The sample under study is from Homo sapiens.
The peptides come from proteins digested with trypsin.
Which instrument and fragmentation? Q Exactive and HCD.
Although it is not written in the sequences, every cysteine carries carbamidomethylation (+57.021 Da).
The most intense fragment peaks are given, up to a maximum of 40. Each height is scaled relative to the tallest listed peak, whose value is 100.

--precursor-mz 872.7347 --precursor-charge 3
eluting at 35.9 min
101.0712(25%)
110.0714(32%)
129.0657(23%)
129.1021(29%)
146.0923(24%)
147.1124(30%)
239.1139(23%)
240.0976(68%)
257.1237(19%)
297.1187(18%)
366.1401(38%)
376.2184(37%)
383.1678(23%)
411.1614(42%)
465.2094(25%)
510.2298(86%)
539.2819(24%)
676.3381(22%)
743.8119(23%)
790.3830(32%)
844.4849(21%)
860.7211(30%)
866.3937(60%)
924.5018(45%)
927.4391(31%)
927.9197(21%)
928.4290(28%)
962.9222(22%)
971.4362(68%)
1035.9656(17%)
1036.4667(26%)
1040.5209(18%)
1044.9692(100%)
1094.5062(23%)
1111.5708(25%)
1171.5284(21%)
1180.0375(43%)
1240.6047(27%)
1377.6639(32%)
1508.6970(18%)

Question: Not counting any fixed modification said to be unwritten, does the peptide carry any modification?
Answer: Nope.

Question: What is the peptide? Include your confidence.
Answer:
- QEGNVFSCSVMHEALHNHYTQK	strong

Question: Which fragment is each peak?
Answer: {"a1": 101.0712, "Imm-H": 110.0714, "y1-H2O": 129.1021, "y1": 147.1124, "b2-H2O": 240.0976, "b3-H2O": 297.1187, "y3": 376.2184, "b4-H2O": 411.1614, "b5-H2O": 510.2298, "y4": 539.2819, "y5": 676.3381, "y6": 790.3830, "y7": 927.4391, "y15++": 927.9197, "y15++ isotope": 928.4290, "y16-NH3++": 962.9222, "y16++": 971.4362, "y17-H2O++": 1035.9656, "y17-NH3++": 1036.4667, "y8": 1040.5209, "y17++": 1044.9692, "y18++": 1094.5062, "y9": 1111.5708, "y20++": 1180.0375, "y10": 1240.6047, "y11": 1377.6639, "y12": 1508.6970}

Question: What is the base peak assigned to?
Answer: m/z: 1044.9692 | Ion: y17++ | Description: the last 17 residues (FSCSVMHEALHNHYTQK), charge 2+

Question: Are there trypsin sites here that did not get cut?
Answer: Zero.

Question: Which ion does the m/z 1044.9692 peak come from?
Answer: The peak at m/z 1044.9692 belongs to y17++, i.e. the last 17 residues (FSCSVMHEALHNHYTQK), charge 2+.

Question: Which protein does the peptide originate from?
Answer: Immunoglobulin heavy constant gamma 4 (IGHG4, P01861), residues 298 to 319.